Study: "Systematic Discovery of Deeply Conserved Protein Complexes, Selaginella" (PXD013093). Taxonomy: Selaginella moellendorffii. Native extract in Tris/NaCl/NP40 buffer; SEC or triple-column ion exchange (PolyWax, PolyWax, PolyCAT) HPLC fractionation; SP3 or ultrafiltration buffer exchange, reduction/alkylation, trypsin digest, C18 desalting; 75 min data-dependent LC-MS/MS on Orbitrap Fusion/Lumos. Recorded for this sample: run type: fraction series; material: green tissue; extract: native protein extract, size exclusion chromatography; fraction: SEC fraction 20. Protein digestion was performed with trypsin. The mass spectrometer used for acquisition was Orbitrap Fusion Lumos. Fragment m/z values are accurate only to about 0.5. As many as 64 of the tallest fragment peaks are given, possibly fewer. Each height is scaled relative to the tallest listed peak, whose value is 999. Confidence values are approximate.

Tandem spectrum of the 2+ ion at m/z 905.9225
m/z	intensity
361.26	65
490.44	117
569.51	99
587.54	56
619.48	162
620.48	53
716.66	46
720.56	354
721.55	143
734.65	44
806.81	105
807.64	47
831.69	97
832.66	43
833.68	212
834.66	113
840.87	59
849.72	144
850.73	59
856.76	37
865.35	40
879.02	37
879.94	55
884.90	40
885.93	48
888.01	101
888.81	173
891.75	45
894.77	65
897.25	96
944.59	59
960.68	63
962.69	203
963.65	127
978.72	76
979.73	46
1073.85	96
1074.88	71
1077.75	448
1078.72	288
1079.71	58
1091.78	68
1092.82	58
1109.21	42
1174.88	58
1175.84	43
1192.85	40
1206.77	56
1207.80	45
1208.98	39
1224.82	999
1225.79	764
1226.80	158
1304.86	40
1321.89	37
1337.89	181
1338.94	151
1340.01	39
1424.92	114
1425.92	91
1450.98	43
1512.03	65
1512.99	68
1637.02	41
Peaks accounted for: y4 = 490.44 | b6-H2O = 569.51 | b6 = 587.54 | y5 = 619.48 | y5 M+1 = 620.48 | b7-H2O = 716.66 | y6 = 720.56 | y6 M+1 = 721.55 | b7 = 734.65 | b8-H2O = 831.69 | y7 = 833.68 | y7 M+1 = 834.66 | b8 or y15^2 = 849.72 | precursor-H2O^2 = 897.25 | y8-H2O = 944.59 | b9-H2O = 960.68 | y8 = 962.69 | y8 M+1 = 963.65 | b9 = 978.72 | b9 M+1 = 979.73 | b10-H2O = 1073.85 | b10-H2O M+1 = 1074.88 | y9 = 1077.75 | y9 M+1 = 1078.72 | b10 = 1091.78 | b10 M+1 = 1092.82 | b11-H2O = 1174.88 | b11 = 1192.85 | y10-H2O = 1206.77 | y10 = 1224.82 | y10 M+1 = 1225.79 | b12-NH3 = 1304.86 | b12 = 1321.89 | y11 = 1337.89 | y11 M+1 = 1338.94 | y12 = 1424.92 | y12 M+1 = 1425.92 | b13 = 1450.98 | y13 = 1512.03 | y13 M+1 = 1512.99 | b15 = 1637.02
Putative IDs:
1) IGESSIFDELTEEGER | near certain
Modified residues: none | Elemental formula: C76H119N19O32 | Calculated mass: 1809.8269 Da | Backbone bonds with an ion: 12 of 15 | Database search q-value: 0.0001 | Measured neutral mass: 1809.830 Da | Order taken from the database: I1-E3, G14-E15